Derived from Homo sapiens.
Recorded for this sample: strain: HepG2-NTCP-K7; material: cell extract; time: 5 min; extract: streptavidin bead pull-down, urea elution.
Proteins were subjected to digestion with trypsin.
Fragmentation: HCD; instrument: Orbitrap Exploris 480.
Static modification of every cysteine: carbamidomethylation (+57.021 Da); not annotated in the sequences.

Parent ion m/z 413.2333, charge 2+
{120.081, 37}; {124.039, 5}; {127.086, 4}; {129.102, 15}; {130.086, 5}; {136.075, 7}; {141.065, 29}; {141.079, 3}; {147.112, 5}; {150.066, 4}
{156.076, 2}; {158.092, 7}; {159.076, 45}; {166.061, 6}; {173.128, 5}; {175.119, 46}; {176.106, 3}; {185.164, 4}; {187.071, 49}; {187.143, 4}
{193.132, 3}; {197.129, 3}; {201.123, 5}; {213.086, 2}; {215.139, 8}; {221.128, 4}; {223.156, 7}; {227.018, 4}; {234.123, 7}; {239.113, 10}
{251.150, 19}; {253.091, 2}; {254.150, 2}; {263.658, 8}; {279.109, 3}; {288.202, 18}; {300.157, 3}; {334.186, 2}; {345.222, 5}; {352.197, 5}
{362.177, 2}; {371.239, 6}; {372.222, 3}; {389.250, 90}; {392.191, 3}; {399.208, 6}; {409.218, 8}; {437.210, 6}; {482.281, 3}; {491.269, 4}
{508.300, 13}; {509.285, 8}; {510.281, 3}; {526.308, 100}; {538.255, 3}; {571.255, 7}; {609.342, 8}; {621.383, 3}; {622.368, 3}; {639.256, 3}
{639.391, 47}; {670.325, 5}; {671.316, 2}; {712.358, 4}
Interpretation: GELHTLR
How sure: 0.98
Modified residues: none; Molecular formula: C35H60N12O11; Monoisotopic mass: 824.4505 Da; Error: +1.9 ppm; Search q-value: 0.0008; Observed mass: 824.452 Da
Labelled peaks: 175.119 -> y1 | 288.202 -> y2 | 389.250 -> y3 | 526.308 -> y4 | 263.658 -> y4(2+) | 639.391 -> y5 | 187.071 -> b2 | 300.157 -> b3 | 437.210 -> b4 | 538.255 -> b5 | 158.092 -> y1-NH3 | 371.239 -> y3-H2O | 372.222 -> y3-NH3 | 508.300 -> y4-H2O | 509.285 -> y4-NH3 | 621.383 -> y5-H2O | 622.368 -> y5-NH3 | 159.076 -> a2 | 409.218 -> a4 | 187.143 -> int. TL-CO | 197.129 -> int. TL-H2O | 215.139 -> int. TL | 223.156 -> int. LH-CO | 239.113 -> int. HT | 251.150 -> int. LH | 334.186 -> int. LHT-H2O | 352.197 -> int. LHT